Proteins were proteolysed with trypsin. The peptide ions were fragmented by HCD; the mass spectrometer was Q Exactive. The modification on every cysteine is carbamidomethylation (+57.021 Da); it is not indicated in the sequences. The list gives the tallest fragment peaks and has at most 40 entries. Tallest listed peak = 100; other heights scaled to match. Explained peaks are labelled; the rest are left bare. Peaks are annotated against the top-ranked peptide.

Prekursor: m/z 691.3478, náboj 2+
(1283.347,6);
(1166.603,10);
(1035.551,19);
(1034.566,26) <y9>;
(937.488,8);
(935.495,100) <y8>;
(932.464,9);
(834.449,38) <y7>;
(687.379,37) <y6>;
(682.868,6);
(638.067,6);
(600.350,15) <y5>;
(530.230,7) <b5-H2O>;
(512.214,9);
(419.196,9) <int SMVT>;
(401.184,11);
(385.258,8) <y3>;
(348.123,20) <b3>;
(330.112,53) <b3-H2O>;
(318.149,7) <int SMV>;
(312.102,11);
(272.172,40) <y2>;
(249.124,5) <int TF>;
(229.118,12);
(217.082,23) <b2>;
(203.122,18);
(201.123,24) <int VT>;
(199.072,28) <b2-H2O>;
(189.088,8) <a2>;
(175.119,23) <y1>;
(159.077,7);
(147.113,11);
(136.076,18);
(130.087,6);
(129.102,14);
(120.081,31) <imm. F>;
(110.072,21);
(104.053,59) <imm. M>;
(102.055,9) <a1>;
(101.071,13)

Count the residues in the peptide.
It contains 12 residues.

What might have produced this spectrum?
ESMVTFSNTLPR 0.99

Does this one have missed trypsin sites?
None.